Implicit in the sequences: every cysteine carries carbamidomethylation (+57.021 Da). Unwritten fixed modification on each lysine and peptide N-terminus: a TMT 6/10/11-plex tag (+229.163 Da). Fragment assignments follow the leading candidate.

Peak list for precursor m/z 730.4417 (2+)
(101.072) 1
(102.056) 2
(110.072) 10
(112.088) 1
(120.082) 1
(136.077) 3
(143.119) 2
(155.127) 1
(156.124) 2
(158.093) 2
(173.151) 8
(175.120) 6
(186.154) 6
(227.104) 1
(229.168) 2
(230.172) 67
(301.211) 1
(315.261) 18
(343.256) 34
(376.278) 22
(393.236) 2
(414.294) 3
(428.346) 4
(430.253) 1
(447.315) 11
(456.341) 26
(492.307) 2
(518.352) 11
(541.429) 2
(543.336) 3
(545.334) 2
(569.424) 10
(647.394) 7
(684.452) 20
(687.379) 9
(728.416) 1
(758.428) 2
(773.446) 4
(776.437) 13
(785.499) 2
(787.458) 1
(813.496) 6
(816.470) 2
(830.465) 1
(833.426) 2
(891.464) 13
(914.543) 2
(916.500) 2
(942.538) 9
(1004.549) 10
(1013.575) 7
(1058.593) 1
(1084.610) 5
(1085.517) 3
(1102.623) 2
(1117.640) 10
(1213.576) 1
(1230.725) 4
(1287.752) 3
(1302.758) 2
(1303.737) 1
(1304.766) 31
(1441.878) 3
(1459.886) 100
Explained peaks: 376.278 y1; 447.315 y2; 518.352 y3; 647.394 y4; 776.437 y5; 891.464 y6; 1004.549 y7; 1117.640 y8; 343.256 b1; 456.341 b2; 569.424 b3; 684.452 b4; 813.496 b5; 942.538 b6; 1013.575 b7; 1084.610 b8; 758.428 y5-H2O; 315.261 a1; 428.346 a2; 541.429 a3; 785.499 a5; 914.543 a6; 1459.886 parent; 102.056 imm(E); 230.172 cleaved tag
Proposed peptide: LLIDEEAAK
P(correct): 99%
Lower-ranked matches: n/a
Formula: C60[13C]8H116N12[15N]2O20 | Calculated monoisotopic mass: 1458.8699 Da | Matched intensity: 75% | Protein match: ATP-dependent protease ATPase subunit HslU (hslU, Q0KF69) | Residues: 224-232 | Precursor neutral mass: 1458.869 Da

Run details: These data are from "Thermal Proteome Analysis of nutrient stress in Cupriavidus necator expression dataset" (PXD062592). Sample species: Cupriavidus necator H16. The protease used was trypsin. The data come from Q Exactive. The peak lists were processed by MaxQuant, which moves fragments of known charge to their 1+ m/z.